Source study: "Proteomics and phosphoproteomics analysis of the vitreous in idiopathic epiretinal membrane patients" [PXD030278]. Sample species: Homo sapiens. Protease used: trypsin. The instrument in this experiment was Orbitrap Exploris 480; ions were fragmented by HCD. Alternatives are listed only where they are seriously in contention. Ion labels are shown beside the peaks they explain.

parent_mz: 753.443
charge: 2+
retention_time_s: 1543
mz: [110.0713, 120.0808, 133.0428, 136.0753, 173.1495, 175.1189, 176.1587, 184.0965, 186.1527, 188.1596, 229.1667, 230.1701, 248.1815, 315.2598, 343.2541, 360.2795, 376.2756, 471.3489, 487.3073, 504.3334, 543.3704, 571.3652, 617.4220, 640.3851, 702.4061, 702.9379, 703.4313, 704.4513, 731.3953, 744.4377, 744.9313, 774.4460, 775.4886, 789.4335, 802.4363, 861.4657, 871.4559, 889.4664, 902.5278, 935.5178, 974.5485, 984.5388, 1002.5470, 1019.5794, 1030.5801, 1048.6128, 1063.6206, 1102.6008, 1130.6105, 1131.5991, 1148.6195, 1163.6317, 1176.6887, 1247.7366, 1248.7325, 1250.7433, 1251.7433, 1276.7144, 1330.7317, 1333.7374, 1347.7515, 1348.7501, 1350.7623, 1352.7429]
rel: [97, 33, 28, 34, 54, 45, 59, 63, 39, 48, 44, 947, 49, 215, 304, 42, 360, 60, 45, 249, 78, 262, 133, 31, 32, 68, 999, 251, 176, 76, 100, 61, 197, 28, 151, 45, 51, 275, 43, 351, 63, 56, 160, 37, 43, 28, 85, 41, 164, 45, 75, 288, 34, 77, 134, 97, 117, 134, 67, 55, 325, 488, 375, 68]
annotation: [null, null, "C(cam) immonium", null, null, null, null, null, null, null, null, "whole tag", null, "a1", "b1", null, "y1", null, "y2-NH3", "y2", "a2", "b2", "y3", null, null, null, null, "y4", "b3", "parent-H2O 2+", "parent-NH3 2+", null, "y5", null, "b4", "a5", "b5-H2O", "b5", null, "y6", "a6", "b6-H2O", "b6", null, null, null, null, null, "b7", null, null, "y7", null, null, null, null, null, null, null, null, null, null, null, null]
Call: [+229.1629]-LK[+100.0160]C[+57.0215]ASLQK[+229.1629]
Conf.: strong, 90%
PTMs: a TMT 6/10/11-plex tag on the N-terminus, succinylation on K2, carbamidomethylation on C3 and a TMT 6/10/11-plex tag on K8; Calculated monoisotopic mass: 1504.8689 Da; Matched intensity: 54%; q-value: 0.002; Protein's organism: Homo sapiens; Neutral mass: 1504.871 Da; Residues whose order the peaks leave open: none